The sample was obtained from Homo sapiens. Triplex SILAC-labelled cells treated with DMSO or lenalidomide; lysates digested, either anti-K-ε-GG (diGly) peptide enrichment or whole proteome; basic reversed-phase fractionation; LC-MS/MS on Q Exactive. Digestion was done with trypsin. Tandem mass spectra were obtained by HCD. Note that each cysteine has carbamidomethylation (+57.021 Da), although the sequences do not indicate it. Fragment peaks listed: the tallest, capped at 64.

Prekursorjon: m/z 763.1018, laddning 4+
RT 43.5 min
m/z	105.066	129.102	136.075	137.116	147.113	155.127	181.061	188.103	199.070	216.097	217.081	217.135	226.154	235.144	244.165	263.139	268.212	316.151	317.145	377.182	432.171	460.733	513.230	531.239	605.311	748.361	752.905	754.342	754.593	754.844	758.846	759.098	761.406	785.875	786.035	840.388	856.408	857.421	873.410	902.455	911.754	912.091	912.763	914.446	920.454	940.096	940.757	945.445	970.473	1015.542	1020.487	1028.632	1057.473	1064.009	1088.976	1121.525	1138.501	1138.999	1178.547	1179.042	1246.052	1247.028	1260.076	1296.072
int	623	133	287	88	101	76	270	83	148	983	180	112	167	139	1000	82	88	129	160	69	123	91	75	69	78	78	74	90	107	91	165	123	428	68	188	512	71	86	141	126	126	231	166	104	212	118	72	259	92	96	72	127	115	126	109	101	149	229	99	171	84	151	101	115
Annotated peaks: 129.102 y1-H2O, 136.075 imm(Y), 147.113 y1, 188.103 a2, 199.070 b2-NH3, 216.097 b2, 217.081 internal-TD, 226.154 y2-H2O, 235.144 internal-VY-CO, 244.165 y2, 263.139 internal-VY, 316.151 internal-TDV, 317.145 b3, 377.182 internal-VYN, 432.171 b4, 513.230 b5-H2O, 531.239 b5, 605.311 y12^2, 758.846 p-NH3^4, 759.098 p-NH3^4 isotope, 786.035 y22^3, 840.388 y23^3, 856.408 y16^2, 873.410 y24^3, 902.455 y9, 911.754 y25^3, 912.091 y25^3 isotope, 945.445 y26^3, 1015.542 y10, 1020.487 y19^2, 1064.009 y20^2, 1121.525 y21^2, 1138.501 b20^2, 1138.999 b20^2 isotope, 1178.547 y22^2, 1179.042 y22^2 isotope, 1260.076 y23^2
Best match: SQTDVYNDSTNLACRN[+0.9840]GHLQSESGAVPK, 0.98
Formula: C124H197N39O49S
Calculated monoisotopic mass: 3048.3843 Da
Precursor error: -2.0 ppm
Intensity explained: 65%
Protein match: Spastin (SPAST, Q9UBP0)
Protein's organism: Homo sapiens
Measured neutral mass: 3048.378 Da